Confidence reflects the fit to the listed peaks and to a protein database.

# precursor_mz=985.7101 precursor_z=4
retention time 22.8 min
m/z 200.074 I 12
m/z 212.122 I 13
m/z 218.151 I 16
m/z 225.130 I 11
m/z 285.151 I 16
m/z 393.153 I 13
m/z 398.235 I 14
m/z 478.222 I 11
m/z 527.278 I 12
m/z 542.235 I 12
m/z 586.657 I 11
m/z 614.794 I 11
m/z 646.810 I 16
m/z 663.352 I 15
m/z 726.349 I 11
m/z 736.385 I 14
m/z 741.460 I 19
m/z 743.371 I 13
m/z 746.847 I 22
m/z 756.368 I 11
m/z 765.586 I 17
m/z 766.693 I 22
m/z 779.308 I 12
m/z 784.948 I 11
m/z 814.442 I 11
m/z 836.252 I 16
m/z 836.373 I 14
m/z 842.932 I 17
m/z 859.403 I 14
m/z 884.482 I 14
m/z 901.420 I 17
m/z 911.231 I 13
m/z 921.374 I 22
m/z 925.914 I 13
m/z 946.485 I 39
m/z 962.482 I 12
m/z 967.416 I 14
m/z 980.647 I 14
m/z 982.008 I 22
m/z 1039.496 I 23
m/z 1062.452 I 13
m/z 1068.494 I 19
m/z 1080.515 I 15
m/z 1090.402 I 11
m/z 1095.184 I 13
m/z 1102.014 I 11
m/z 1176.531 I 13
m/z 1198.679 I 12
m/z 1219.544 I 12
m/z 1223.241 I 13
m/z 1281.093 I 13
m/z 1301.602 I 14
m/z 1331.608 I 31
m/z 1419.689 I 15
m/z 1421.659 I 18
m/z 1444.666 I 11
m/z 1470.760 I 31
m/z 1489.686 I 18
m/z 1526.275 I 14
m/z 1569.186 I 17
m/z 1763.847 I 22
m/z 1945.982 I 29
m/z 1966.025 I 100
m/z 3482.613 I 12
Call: AAAAIEDTVDAIEDANHGIQEISDATEDQADATQSVVR (60%)
Peaks accounted for: 946.485 -> y9 | 285.151 -> b4 | 1419.689 -> y13 | 1301.602 -> y12-NH3 | 398.235 -> b5 | 1176.531 -> y22-H2O++ | 743.371 -> b8 | 527.278 -> b6

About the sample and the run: The sample was taken from Halobacterium salinarum NRC-1. Sample conditions: strain: NRC-1; material: cell envelope extract; extract: cell envelope proteins, tryptic digest. Enzymatic digestion was performed using trypsin. The data come from maXis.